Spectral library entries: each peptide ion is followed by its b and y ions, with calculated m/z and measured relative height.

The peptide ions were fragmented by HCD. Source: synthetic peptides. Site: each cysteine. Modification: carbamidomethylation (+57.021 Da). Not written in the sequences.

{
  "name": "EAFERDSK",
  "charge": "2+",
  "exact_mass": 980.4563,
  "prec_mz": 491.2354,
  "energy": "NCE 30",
  "ions": [[147.11, 27, "y1"], [201.09, 14, "b2"], [234.14, 100, "y2"], [253.14, 1, "y4++"], [317.66, 1, "y5++"], [348.16, 2, "b3"], [349.17, 3, "y3"], [391.20, 16, "y6++"], [426.71, 20, "y7++"], [505.27, 13, "y4"], [633.30, 4, "b5"], [634.32, 21, "y5"], [748.33, 64, "b6"], [781.38, 51, "y6"], [835.36, 16, "b7"], [852.42, 12, "y7"]]
}

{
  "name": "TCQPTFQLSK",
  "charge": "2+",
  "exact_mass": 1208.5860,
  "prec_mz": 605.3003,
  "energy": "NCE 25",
  "ions": [[147.11, 2, "y1"], [234.14, 5, "y2"], [262.09, 44, "b2"], [347.23, 4, "y3"], [362.21, 1, "y6++"], [390.14, 21, "b3"], [410.73, 1, "y7++"], [474.76, 3, "y8++"], [475.29, 4, "y4"], [554.78, 10, "y9++"], [622.36, 3, "y5"], [723.40, 4, "y6"], [735.31, 1, "b6"], [820.46, 100, "y7"], [863.37, 1, "b7"], [948.51, 34, "y8"], [976.46, 1, "b8"], [1063.49, 1, "b9"], [1108.55, 1, "y9"]]
}

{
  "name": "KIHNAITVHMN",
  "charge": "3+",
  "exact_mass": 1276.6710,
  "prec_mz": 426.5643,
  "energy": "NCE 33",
  "ions": [[133.06, 69, "y1"], [201.08, 2, "y3++"], [242.19, 10, "b2"], [247.15, 47, "b4++"], [264.10, 22, "y2"], [282.67, 44, "b5++"], [301.14, 4, "y5++"], [379.25, 26, "b3"], [389.73, 5, "b7++"], [401.16, 100, "y3"], [439.27, 6, "b8++"], [493.29, 9, "b4"], [500.23, 17, "y4"], [507.80, 3, "b9++"], [518.75, 4, "y9++"], [564.33, 41, "b5"], [677.41, 3, "b6"], [714.36, 14, "y6"], [778.46, 3, "b7"], [785.40, 4, "y7"], [877.53, 8, "b8"]]
}

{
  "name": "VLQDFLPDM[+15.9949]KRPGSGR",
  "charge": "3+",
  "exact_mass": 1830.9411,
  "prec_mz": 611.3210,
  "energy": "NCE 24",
  "ions": [[175.12, 3, "y1"], [213.16, 28, "b2"], [315.18, 1, "y6++"], [341.22, 11, "b3"], [452.74, 8, "y8++"], [456.25, 8, "b4"], [473.25, 1, "y5"], [558.78, 77, "y10++"], [602.31, 20, "b10++"], [603.31, 9, "b5"], [615.32, 37, "y11++"], [680.36, 2, "b11++"], [688.86, 46, "y12++"], [716.40, 5, "b6"], [746.37, 96, "y13++"], [757.40, 2, "b13++"], [810.40, 100, "y14++"], [866.94, 12, "y15++"]]
}

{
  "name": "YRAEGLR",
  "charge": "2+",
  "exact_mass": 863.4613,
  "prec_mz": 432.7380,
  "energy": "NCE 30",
  "ions": [[175.12, 100, "y1"], [288.20, 35, "y2"], [320.17, 7, "b2"], [345.22, 21, "y3"], [351.21, 5, "y6++"], [474.27, 12, "y4"], [520.25, 17, "b4"], [545.30, 80, "y5"], [577.27, 39, "b5"], [690.36, 46, "b6"]]
}

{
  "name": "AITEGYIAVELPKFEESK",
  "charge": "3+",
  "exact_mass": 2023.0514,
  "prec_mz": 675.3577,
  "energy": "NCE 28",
  "ions": [[147.11, 4, "y1"], [185.13, 47, "b2"], [234.14, 18, "y2"], [286.18, 12, "b3"], [363.19, 4, "y3"], [415.22, 2, "b4"], [432.73, 4, "y7++"], [472.24, 2, "b5"], [489.27, 3, "y8++"], [492.23, 3, "y4"], [553.79, 2, "y9++"], [603.32, 7, "y10++"], [635.30, 6, "b6"], [638.84, 24, "y11++"], [695.38, 26, "y12++"], [748.39, 1, "b7"], [767.39, 2, "y6"], [776.92, 11, "y13++"], [805.43, 77, "y14++"], [864.45, 41, "y7"], [869.95, 26, "y15++"], [920.47, 100, "y16++"], [977.53, 19, "y8"], [1106.57, 28, "y9"], [1205.64, 19, "y10"], [1276.68, 28, "y11"], [1389.76, 6, "y12"]]
}

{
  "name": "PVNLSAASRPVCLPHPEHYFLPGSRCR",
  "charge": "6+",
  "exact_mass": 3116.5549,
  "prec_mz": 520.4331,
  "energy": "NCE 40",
  "ions": [[175.12, 26, "y1"], [197.13, 52, "b2"], [244.79, 3, "y6+++"], [246.13, 8, "y3++"], [289.65, 2, "y4++"], [311.17, 65, "b3"], [318.16, 8, "y5++"], [335.15, 8, "y2"], [366.68, 99, "y6++"], [423.22, 33, "y7++"], [424.26, 12, "b4"], [431.55, 25, "y10+++"], [448.75, 3, "b9++"], [474.56, 2, "y11+++"], [491.25, 2, "y3"], [496.76, 46, "y8++"], [506.91, 20, "y12+++"], [511.29, 9, "b5"], [546.81, 2, "b11++"], [552.60, 4, "y13+++"], [566.30, 2, "b16+++"], [578.28, 47, "y4"], [578.29, 47, "y9++"], [582.32, 5, "b6"], [584.95, 3, "y14+++"], [609.32, 4, "b17+++"], [626.83, 4, "b12++"], [635.30, 12, "y5"], [646.82, 42, "y10++"], [683.37, 3, "b13++"], [711.34, 15, "y11++"], [732.36, 28, "y6"], [741.36, 4, "y18+++"], [759.87, 100, "y12++"], [828.40, 17, "y13++"], [845.44, 4, "y7"], [847.43, 4, "b23+++"], [876.92, 13, "y14++"], [896.49, 4, "b9"], [898.78, 4, "y23+++"], [933.47, 4, "y15++"], [992.51, 6, "y8"], [1155.57, 3, "y9"]]
}

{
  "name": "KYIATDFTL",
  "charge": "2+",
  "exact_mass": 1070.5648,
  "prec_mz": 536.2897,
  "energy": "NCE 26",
  "ions": [[132.10, 79, "y1"], [233.15, 69, "y2"], [292.17, 5, "b2"], [346.68, 2, "b6++"], [380.22, 4, "y3"], [405.25, 18, "b3"], [420.22, 3, "b7++"], [470.74, 26, "b8++"], [476.29, 14, "b4"], [495.24, 2, "y4"], [577.33, 15, "b5"], [596.29, 2, "y5"], [667.33, 5, "y6"], [692.36, 48, "b6"], [780.41, 2, "y7"], [839.43, 100, "b7"], [940.48, 87, "b8"]]
}

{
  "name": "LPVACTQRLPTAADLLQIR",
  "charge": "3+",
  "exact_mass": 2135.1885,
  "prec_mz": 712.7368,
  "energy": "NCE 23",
  "ions": [[175.12, 8, "y1"], [211.14, 28, "b2"], [288.20, 6, "y2"], [310.21, 26, "b3"], [381.25, 15, "b4"], [416.26, 3, "y3"], [463.75, 17, "b8++"], [520.29, 60, "b9++"], [529.35, 9, "y4"], [541.28, 6, "b5"], [549.32, 28, "y10++"], [568.82, 7, "b10++"], [605.86, 2, "y11++"], [619.34, 15, "b11++"], [642.43, 11, "y5"], [654.86, 14, "b12++"], [683.91, 12, "y12++"], [690.38, 21, "b13++"], [747.89, 23, "b14++"], [757.46, 13, "y6"], [798.47, 27, "y14++"], [804.43, 16, "b15++"], [828.49, 15, "y7"], [860.97, 11, "b16++"], [878.48, 55, "y15++"], [899.53, 8, "y8"], [914.00, 100, "y16++"], [925.00, 3, "b17++"], [963.53, 68, "y17++"], [1000.58, 8, "y9"], [1012.06, 19, "y18++"], [1039.57, 12, "b9"], [1097.63, 30, "y10"]]
}

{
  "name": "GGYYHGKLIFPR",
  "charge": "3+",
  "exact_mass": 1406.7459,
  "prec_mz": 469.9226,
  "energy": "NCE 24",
  "ions": [[115.05, 12, "b2"], [175.12, 11, "y1"], [210.12, 4, "y3++"], [272.17, 26, "y2"], [278.11, 15, "b3"], [323.21, 6, "y5++"], [382.18, 10, "b7++"], [415.77, 24, "y7++"], [419.24, 100, "y3"], [438.72, 27, "b8++"], [484.30, 62, "y8++"], [495.26, 32, "b9++"], [532.32, 54, "y4"], [565.83, 87, "y9++"], [645.41, 26, "y5"], [647.36, 64, "y10++"], [675.87, 14, "y11++"], [763.35, 20, "b7"], [830.52, 9, "y7"], [876.44, 14, "b8"]]
}

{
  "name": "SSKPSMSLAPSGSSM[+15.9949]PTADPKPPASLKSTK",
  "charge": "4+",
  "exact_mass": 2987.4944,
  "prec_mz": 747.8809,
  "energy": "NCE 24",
  "ions": [[175.07, 2, "b2"], [303.17, 4, "b3"], [335.19, 2, "y3"], [409.71, 9, "b8++"], [445.23, 16, "b9++"], [464.78, 17, "y9++"], [487.25, 2, "b5"], [513.29, 5, "y15+++"], [537.27, 3, "b11++"], [562.30, 3, "y16+++"], [577.35, 36, "y11++"], [618.29, 3, "b6"], [639.33, 3, "y19+++"], [700.69, 100, "y21+++"], [705.32, 10, "b7"], [724.37, 17, "y22+++"], [726.33, 11, "b15++"], [769.43, 37, "y15++"], [818.41, 14, "b8"], [842.95, 4, "y16++"], [886.47, 9, "y17++"], [889.44, 44, "b9"], [896.12, 2, "y27+++"], [918.41, 8, "b19++"], [928.55, 8, "y9"], [958.49, 12, "y19++"], [1002.01, 8, "y20++"], [1050.54, 51, "y21++"], [1073.53, 3, "b11"], [1086.05, 3, "y22++"], [1153.69, 7, "y11"]]
}

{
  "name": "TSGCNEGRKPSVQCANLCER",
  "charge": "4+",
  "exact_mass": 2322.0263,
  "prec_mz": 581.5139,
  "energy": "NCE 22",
  "ions": [[189.09, 23, "b2"], [232.60, 1, "y3++"], [289.14, 3, "y4++"], [304.16, 2, "y2"], [346.16, 3, "y5++"], [461.70, 1, "y7++"], [464.19, 19, "y3"], [467.89, 4, "b13+++"], [521.23, 9, "b14+++"], [544.91, 16, "b15+++"], [558.94, 2, "y14+++"], [575.26, 2, "y9++"], [582.93, 19, "b16+++"], [620.62, 5, "b17+++"], [637.30, 1, "b12++"], [639.97, 2, "y16+++"], [649.22, 1, "b6"], [691.32, 27, "y5"], [693.32, 7, "y17+++"], [701.33, 3, "b13++"], [712.32, 100, "y18+++"], [741.33, 39, "y19+++"], [762.36, 5, "y6"], [781.35, 5, "b14++"], [816.86, 5, "b15++"], [873.89, 10, "b16++"], [922.39, 5, "y7"], [930.43, 2, "b17++"]]
}